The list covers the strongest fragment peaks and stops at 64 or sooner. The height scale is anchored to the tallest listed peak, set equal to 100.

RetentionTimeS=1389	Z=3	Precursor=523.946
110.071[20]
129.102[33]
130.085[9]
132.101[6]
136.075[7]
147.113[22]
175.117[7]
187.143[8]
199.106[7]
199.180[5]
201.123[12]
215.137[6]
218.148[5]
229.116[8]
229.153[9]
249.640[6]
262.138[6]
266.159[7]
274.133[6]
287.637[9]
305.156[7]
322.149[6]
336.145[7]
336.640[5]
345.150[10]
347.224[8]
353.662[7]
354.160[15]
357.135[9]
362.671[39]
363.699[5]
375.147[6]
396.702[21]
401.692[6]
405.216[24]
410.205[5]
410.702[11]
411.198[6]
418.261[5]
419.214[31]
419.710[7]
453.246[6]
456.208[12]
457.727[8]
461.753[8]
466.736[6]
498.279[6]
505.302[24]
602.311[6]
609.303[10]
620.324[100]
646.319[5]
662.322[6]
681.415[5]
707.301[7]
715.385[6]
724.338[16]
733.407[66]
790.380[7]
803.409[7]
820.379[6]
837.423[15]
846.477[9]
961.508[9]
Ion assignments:
620.32,y(6)
733.41,y(7)
362.67,b(6)²⁺
129.10,y(1)-H2O
419.21,b(7)²⁺
505.30,y(5)
147.11,y(1)
110.07,imm H
724.34,b(6)
837.42,b(7)
354.16,b(6)-NH3²⁺
201.12,y(4)-NH3²⁺
410.70,b(7)-NH3²⁺
609.30,b(5)
846.48,y(8)
961.51,y(9)
130.09,y(1)-NH3
229.15,y(2)-NH3
229.12,internal-DL
347.22,y(3)
266.16,b(2)
305.16,b(5)²⁺
707.30,b(6)-NH3
353.66,b(6)-H2O²⁺
375.15,internal-N(+0.98)SAT
602.31,y(6)-H2O
820.38,b(7)-NH3
715.39,y(7)-H2O
410.21,b(7)-H2O²⁺
418.26,y(4)
Proposed peptide: HKNTQDLLN(+0.98)SATVK [near certain]
Modifications: deamidation on N9
Theoretical neutral mass: 1568.8158 Da
Bond coverage: 9 of 13
Precursor neutral mass: 1568.816 Da
Residues whose order the peaks leave open: H1-K2, N3-Q5, T12-V13

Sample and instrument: Origin (species): Maribacter sp. MAR_2009_72. Experimental condition: strain: MAR_2009_72 (DSM 29384); material: cells; medium: HaHa_100V with 0.3 g/L casamino acids; treatment: galactose; dose: 2 g/L; time: harvest at OD600 0.25. Protein digestion was performed with trypsin. Recorded with HCD fragmentation (instrument: Q Exactive HF).